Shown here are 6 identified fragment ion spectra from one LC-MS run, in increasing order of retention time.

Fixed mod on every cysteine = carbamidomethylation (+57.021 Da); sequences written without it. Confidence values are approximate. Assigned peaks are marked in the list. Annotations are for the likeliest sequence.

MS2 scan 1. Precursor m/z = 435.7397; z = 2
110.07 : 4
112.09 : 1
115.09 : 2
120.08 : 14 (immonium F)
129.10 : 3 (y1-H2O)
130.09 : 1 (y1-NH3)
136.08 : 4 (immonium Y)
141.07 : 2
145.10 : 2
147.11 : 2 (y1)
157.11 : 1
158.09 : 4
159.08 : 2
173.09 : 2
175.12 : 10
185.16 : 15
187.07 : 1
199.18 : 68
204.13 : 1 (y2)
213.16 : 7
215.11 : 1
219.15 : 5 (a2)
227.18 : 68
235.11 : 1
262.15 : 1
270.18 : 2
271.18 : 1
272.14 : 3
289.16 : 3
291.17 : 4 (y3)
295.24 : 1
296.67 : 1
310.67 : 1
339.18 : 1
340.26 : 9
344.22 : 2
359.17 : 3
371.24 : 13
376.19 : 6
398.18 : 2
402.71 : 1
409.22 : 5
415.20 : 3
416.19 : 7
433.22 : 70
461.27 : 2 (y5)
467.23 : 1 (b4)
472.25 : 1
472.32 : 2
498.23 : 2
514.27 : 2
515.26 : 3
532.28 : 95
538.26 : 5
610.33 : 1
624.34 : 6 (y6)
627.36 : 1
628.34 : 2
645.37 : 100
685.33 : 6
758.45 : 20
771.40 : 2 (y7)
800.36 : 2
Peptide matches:
1. VFYGISGK (probable, 90%)
Error: +0.2 ppm
Source protein: UDP-N-acetylmuramoyl-tripeptide--D-alanyl-D-alanine ligase (murF, A0A857DLD1)
Species: Dehalobacter restrictus

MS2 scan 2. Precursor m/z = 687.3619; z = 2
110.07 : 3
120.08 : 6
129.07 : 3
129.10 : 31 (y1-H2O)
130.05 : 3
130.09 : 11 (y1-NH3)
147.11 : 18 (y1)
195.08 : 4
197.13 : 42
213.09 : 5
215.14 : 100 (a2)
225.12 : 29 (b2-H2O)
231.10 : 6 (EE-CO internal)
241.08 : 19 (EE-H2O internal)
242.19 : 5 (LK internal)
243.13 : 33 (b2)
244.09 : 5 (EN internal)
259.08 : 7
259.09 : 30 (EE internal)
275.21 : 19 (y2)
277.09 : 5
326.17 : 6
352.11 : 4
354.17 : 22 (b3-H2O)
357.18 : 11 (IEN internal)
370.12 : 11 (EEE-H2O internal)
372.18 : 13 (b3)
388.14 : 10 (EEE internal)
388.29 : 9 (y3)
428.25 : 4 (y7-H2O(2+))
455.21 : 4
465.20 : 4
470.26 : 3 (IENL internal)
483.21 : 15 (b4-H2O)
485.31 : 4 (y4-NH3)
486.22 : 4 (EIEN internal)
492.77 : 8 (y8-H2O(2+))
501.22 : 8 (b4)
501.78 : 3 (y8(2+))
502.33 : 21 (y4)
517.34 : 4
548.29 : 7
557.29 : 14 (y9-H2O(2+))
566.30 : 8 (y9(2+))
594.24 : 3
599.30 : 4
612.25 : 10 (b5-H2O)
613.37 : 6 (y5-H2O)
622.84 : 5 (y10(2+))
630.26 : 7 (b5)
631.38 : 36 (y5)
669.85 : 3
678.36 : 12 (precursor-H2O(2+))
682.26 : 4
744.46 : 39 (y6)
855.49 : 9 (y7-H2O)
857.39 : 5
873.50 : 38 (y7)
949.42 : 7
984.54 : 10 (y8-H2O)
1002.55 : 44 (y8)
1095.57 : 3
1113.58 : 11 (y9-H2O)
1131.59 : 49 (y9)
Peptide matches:
1. ELEEEIENLKK (confident, 99%)
Error: +0.5 ppm
Source protein: AAA domain-containing protein (GQ588_02575, A0A857DFM6)
Species: Dehalobacter restrictus

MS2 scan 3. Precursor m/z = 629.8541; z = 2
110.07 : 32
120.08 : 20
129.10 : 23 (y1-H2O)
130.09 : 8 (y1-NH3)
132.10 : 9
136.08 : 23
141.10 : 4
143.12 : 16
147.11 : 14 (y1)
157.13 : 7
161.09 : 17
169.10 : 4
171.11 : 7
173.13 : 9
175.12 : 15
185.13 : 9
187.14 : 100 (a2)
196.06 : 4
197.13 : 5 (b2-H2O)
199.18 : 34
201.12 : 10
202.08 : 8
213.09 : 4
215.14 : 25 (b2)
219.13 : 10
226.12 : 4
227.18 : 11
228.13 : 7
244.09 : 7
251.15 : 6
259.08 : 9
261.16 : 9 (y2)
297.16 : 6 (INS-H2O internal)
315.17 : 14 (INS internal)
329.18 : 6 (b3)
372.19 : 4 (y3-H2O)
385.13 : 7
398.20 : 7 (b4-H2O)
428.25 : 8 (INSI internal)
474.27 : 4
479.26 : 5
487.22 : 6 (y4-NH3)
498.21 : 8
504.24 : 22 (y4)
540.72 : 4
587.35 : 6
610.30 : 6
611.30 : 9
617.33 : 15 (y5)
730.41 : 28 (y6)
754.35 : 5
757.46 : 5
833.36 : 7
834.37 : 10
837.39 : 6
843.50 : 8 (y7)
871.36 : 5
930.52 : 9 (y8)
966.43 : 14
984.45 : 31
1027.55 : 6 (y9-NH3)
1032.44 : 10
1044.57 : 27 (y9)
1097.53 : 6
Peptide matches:
1. TINSILINENK (confident, 99%)
Error: +0.6 ppm
Source protein: tRNA pseudouridine synthase A (truA, A0A857DMH0)
Species: Dehalobacter restrictus

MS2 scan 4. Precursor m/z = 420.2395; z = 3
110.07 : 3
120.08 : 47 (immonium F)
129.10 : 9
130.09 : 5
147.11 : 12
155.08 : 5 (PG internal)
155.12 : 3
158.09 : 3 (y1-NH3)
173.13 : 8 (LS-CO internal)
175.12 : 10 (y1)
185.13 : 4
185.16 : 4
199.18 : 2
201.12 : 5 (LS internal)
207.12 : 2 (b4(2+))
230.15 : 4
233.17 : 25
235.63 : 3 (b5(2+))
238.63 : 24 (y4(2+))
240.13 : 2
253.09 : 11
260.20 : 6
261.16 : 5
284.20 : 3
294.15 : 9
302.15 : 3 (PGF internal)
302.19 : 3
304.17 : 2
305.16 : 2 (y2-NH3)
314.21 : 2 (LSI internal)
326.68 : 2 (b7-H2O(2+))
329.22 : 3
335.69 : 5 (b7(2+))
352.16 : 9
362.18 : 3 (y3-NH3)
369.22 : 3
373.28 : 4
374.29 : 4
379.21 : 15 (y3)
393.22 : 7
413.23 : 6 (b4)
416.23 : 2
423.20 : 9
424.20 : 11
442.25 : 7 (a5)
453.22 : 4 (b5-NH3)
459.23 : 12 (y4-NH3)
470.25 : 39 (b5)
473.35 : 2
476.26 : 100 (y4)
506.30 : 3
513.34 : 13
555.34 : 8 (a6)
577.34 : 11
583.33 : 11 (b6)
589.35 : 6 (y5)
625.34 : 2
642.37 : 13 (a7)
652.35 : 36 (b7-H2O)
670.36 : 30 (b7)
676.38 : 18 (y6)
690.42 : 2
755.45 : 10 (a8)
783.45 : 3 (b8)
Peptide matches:
1. RAGQGLSIPGFR (confident, 99%)
Error: +2.0 ppm
Source protein: Trigger factor (tig, A0A857DJN7)
Species: Dehalobacter restrictus

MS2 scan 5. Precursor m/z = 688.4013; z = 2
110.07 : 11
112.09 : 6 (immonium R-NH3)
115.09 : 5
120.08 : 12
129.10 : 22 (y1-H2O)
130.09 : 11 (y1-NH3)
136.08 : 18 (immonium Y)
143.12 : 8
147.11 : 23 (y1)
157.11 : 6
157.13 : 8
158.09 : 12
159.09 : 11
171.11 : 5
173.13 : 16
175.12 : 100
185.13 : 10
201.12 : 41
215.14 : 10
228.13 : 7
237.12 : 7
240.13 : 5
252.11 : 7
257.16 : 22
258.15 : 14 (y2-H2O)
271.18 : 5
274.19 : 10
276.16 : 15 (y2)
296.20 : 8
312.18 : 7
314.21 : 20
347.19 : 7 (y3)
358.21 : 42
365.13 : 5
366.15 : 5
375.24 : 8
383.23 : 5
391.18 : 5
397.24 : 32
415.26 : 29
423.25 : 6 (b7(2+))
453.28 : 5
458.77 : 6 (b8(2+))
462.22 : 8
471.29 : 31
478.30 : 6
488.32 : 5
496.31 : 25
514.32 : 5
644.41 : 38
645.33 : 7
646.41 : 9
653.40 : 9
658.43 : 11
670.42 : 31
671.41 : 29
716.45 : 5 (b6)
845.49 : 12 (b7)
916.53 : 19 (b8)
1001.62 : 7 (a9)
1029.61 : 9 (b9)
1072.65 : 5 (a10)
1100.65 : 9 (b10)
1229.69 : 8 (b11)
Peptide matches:
1. RLALYVEALAEK (confident, 99%)
Error: +0.7 ppm
Source protein: Glycine--tRNA ligase beta subunit (glyS, A0A857DGK3)
Species: Dehalobacter restrictus

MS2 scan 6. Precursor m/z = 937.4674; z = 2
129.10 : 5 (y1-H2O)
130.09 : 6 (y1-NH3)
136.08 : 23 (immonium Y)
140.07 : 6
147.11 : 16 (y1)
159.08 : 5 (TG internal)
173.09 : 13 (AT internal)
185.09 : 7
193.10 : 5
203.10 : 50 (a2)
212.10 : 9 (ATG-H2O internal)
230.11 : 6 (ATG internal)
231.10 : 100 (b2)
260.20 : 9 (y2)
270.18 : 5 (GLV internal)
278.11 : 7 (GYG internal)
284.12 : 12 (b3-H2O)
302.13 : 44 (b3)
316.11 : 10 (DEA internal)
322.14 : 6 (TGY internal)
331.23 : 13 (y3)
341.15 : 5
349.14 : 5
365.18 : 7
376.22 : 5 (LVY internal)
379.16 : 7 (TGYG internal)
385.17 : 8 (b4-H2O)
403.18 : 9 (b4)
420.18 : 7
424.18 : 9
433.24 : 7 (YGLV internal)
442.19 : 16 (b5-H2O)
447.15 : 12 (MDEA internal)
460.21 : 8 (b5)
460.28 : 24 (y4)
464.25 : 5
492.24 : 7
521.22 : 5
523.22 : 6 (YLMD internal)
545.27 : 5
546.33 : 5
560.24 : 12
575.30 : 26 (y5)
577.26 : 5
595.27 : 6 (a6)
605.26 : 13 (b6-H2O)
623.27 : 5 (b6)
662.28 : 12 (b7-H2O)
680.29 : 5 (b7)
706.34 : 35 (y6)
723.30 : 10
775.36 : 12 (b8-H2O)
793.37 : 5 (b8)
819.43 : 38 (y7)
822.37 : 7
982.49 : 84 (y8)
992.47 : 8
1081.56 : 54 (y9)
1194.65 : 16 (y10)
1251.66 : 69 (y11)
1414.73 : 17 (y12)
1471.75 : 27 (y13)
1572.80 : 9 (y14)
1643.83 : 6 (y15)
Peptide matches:
1. TEATGYGLVYLMDEAIK (confident, 99%)
Error: +1.2 ppm
Source protein: Glutamate dehydrogenase (GQ588_12140, A0A857DL77)
Species: Dehalobacter restrictus

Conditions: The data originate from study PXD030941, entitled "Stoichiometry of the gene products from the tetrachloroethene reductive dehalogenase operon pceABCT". Species of origin: Dehalobacter restrictus. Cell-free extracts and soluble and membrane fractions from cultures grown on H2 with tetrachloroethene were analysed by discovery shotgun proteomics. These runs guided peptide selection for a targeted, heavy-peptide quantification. Digestion enzyme: trypsin. Instrument used: Orbitrap Exploris 480. Fragmentation used: HCD.